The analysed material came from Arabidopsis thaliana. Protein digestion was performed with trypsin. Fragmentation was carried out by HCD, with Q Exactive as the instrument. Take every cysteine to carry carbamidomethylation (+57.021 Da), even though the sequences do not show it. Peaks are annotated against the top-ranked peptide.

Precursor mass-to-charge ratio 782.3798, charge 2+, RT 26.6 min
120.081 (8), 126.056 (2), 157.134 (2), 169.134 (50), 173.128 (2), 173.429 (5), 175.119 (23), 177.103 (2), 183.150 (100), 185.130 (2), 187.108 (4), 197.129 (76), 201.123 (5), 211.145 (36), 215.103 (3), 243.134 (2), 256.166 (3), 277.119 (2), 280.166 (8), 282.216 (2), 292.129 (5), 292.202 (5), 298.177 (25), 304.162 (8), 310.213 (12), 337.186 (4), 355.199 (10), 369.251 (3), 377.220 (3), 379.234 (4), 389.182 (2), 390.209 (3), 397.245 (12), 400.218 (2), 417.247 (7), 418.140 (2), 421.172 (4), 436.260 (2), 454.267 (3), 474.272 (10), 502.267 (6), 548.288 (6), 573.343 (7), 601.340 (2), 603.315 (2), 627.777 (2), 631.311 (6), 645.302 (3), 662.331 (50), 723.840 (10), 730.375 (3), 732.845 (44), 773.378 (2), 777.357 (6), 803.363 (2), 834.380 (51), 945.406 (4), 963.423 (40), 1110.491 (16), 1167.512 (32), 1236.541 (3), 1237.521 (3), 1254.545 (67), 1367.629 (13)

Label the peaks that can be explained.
[(120.081, "imm(F)"), (169.134, "a2"), (173.128, "internal IS-28"), (175.119, "y1"), (183.150, "internal PI-28"), (197.129, "b2"), (201.123, "internal IS"), (211.145, "internal PI"), (243.134, "internal IE"), (277.119, "internal FE"), (280.166, "internal PIS-18"), (282.216, "a3"), (292.129, "internal SGF"), (292.202, "b3-18"), (298.177, "internal PIS"), (304.162, "y2"), (310.213, "b3"), (355.199, "internal PISG"), (369.251, "a4"), (379.234, "b4-18"), (397.245, "b4"), (400.218, "y3-17"), (417.247, "y3"), (418.140, "internal GDNM"), (421.172, "internal SGFE"), (436.260, "b5-18"), (454.267, "b5"), (502.267, "internal PISGF"), (548.288, "y4"), (573.343, "a6"), (601.340, "b6"), (627.777, "y11^2"), (631.311, "internal PISGFE"), (645.302, "y5-17"), (662.331, "y5"), (723.840, "y13-18^2"), (730.375, "b7"), (732.845, "y13^2"), (773.378, "prec-18^2"), (777.357, "y6"), (834.380, "y7"), (945.406, "y8-18"), (963.423, "y8"), (1110.491, "y9"), (1167.512, "y10"), (1236.541, "y11-18"), (1237.521, "y11-17"), (1254.545, "y11"), (1367.629, "y12")]

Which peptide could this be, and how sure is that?
VPISGFEGDNMIER 99%

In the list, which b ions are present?
b2, b3, b4, b5, b6 and b7.

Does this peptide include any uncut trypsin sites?
The peptide contains none.

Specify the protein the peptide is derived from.
Elongation factor 1-alpha 1 (A1, P0DH99), residues 191 to 204; number of other genes with the same peptide: 3.